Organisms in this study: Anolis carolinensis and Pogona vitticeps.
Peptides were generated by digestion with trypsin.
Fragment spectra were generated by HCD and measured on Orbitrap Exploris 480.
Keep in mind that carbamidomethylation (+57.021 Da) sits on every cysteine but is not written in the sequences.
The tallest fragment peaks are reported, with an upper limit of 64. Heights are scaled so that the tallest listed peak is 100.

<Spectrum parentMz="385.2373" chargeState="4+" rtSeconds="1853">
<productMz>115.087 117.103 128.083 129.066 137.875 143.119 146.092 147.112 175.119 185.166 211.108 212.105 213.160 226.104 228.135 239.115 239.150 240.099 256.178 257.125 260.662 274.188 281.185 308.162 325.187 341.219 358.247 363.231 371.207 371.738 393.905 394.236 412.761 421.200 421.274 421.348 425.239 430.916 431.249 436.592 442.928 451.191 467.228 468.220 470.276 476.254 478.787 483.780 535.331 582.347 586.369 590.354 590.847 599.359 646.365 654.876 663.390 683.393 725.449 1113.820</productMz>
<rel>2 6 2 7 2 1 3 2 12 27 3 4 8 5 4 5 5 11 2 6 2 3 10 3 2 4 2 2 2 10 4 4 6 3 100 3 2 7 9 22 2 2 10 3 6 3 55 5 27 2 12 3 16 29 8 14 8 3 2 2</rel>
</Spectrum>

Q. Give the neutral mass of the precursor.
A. Neutral mass: 1536.920 Da; formula: (m/z − 1.00728) × 4.

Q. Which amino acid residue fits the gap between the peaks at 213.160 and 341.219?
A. A gap of 128.059 fits glutamine (Q), residue mass 128.059.

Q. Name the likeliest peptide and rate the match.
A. IVQQLDVRPSKVR
Certainty: almost certain, 99%

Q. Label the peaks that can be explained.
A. 175.12 y1 | 185.17 a2 | 213.16 b2 | 228.14 internal-VQ | 256.18 y2-H2O | 257.13 internal-QQ | 274.19 y2 | 281.19 y7(3+) | 341.22 b3 | 371.21 internal-DVR | 371.74 y6(2+) | 412.76 y7-NH3(2+) | 421.27 y7(2+) | 470.28 y8-NH3(2+) | 478.79 y8(2+) | 535.33 y9(2+) | 586.37 y5 | 590.35 y10-H2O(2+) | 590.85 y10-NH3(2+) | 599.36 y10(2+) | 654.88 y11-NH3(2+) | 663.39 y11(2+) | 725.45 y6-NH3